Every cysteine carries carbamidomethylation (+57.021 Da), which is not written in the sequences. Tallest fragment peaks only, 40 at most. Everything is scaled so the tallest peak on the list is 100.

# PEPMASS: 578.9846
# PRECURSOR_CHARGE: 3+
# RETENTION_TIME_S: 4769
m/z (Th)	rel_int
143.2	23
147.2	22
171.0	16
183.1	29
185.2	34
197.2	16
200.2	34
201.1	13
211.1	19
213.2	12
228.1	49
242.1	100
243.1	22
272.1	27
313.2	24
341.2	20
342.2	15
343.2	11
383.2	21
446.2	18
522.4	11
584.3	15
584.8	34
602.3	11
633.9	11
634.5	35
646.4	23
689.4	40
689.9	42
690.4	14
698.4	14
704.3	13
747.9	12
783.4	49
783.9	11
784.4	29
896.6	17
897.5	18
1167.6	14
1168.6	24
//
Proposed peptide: AGLVQVGDVIHTVNGQK (near certain)
Elemental formula: C75H127N23O24
Calculated mass: 1733.9424 Da
Precursor mass error: -6.0 ppm
Bonds covered: 9 of 16
Peaks accounted for:
y1 147.2
y4 446.2
y6 646.4
y7 783.4
y8 896.6
y11 1167.6
y11++ 584.3
y12++ 633.9
y13++ 698.4
b3 242.1
b4 341.2
a4 or b7++ 313.2

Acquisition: Sample: Prymnesium parvum. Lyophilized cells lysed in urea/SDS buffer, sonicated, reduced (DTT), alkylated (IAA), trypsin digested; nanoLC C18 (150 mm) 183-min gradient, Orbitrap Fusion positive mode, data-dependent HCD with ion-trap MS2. Conditions of this sample: strain: 12B1; material: lyophilized cell pellet; extract: tryptic peptides (urea/SDS lysate). The protease used was trypsin. The fragmentation method was HCD, and the measurements were made on Orbitrap Fusion. MS2 resolution: low (0.5 m/z tolerance).